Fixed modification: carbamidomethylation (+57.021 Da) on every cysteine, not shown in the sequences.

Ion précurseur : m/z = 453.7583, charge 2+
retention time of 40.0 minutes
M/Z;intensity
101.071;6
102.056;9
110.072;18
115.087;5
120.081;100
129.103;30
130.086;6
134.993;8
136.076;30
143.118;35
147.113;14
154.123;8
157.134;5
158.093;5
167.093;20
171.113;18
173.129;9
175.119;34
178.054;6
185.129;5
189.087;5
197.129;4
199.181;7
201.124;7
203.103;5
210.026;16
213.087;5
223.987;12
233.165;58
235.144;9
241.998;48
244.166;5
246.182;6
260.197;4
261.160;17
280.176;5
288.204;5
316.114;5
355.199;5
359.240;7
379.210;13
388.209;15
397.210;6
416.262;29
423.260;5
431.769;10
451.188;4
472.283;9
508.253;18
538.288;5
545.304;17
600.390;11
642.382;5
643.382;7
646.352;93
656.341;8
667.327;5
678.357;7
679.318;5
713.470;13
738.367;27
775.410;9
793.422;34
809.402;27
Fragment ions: [(175.119, "y1 +R"), (288.204, "y2 +I"), (359.240, "y3 +A"), (416.262, "y4 +G"), (545.304, "y5 +E"), (646.352, "y6 +T"), (793.422, "y7 +F"), (397.210, "y7^2"), (261.160, "b2 +IF"), (158.093, "y1-NH3"), (775.410, "y7-H2O"), (388.209, "y7-H2O^2"), (233.165, "a2"), (157.134, "int. AI-CO"), (185.129, "int. AI"), (102.056, "Imm-E"), (120.081, "Imm-F")]
Sequences that fit:
- IFTEGAIR [near certain, 99%]
Formula: C41H67N11O12
Monoisotopic mass: 905.4971 Da
Explained intensity: 45%
Bonds covered: 7 of 7
Precursor neutral mass: 905.502 Da
Order not shown by the fragments: none

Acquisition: The proteins were cleaved with trypsin. Precursors were fragmented using HCD; instrument: Q Exactive.